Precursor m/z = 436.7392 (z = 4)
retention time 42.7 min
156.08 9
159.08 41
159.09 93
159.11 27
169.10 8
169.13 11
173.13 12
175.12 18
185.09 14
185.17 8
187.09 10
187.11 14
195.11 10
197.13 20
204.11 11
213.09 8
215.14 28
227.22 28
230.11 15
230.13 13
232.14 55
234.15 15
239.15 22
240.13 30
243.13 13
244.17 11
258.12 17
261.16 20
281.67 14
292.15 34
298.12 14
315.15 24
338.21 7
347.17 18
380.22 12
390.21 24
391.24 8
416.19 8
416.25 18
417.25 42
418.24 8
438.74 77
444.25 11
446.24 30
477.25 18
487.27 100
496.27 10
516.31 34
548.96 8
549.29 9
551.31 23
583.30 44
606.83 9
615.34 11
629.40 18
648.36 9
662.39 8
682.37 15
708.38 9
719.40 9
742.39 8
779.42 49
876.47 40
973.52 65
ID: VSAAWQKPPPVHVN(+0.98)GR
Probability correct: 99%
Calculated mass: 1742.9216 Da | Mass error: +3.5 ppm | Explained intensity: 69% | Backbone bonds with an ion: 15 of 15 | Protein: Protein angel homolog 1 (angel1, A0A8M9Q6S3) | Residues: 20-35 | Stretches of unproven order: none
Fragment assignments:
- y1, 175.12
- y2, 232.14
- y3, 347.17
- y4, 446.24
- y5, 583.30
- y5^2+, 292.15
- y6, 682.37
- y7, 779.42
- y7^2+, 390.21
- y8, 876.47
- y8^2+, 438.74
- y9, 973.52
- y9^2+, 487.27
- y10^2+, 551.31
- y11^2+, 615.34
- y12^2+, 708.38
- y13^3+, 496.27
- y15^3+, 548.96
- b2, 187.11
- y11-NH3^2+, 606.83
- b2-H2O, 169.10
- b3-H2O, 240.13
- a2, 159.11
- int(SA), 159.08
- int(PV-CO), 169.13
- int(PP), 195.11
- int(PV), 197.13
- int(SAA), 230.11
- int(AW-CO), 230.13
- int(AW), 258.12
- int(WQ), 315.15
- int(PPPV), 391.24
- int(SAAW), 416.19
- W immonium, 159.09
- y15^3+ M+1, 549.29

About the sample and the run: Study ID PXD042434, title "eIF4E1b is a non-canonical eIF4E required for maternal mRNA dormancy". The biological material was derived from Danio rerio. Enzymatic digestion was performed using trypsin. Fragmented by HCD.